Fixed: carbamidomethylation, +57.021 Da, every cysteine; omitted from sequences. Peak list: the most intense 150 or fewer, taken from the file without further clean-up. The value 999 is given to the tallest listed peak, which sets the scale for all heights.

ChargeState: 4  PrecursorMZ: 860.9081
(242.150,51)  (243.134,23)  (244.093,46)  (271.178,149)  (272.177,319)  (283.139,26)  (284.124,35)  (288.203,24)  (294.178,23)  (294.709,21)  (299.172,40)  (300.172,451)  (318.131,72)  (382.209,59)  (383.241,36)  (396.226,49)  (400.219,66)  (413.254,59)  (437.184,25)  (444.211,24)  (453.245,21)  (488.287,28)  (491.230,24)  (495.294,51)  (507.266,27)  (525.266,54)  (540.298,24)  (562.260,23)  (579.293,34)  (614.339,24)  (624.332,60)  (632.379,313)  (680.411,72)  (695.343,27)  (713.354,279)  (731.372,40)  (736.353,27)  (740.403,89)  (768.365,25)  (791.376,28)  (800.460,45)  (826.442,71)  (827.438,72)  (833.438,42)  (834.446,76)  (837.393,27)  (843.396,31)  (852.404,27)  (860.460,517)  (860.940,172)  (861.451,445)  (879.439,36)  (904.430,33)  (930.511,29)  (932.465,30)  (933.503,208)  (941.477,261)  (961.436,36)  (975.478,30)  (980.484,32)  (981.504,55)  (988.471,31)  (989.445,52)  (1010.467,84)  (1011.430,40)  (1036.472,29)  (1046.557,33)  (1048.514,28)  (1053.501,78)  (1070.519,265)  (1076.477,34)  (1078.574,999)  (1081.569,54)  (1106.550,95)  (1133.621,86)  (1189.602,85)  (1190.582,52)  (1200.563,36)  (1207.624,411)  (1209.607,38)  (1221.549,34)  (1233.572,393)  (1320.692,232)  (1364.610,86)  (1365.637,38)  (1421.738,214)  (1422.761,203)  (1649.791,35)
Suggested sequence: LWLFGYDEDRQPLTVDQMYEDISQDHVK (strong)
Modified residues: none
Share of listed intensity explained: 28%
From protein: Ubiquitin-like-conjugating enzyme ATG3 (atg3, Q6PFS7)
Position in protein: 218-245
Protein's organism: Danio rerio
Precursor neutral mass: 3439.603 Da
Order not shown by the fragments: L1-W2, F4-L13, T14-Q17, S23-D25, H26-K28
What each peak is: 383.241 [y3], 713.354 [y6], 826.442 [y7], 941.477 [y8], 1070.519 [y9], 1233.572 [y10], 1364.610 [y11], 904.430 [y15++], 300.172 [b2], 413.254 [b3], 695.343 [y6-H2O], 1053.501 [y9-NH3], 1200.563 [y20-NH3++], 272.177 [a2], 444.211 [int TVDQ], 827.438 [y7 13C]

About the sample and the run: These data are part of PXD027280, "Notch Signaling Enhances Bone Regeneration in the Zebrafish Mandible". Biological source: Danio rerio. Recorded for this sample: material: regenerating mandible tissue. Proteolysis: trypsin. Instrument = Q Exactive HF. Fragment m/z values are singly charged equivalents where a charge could be assigned, and as recorded otherwise.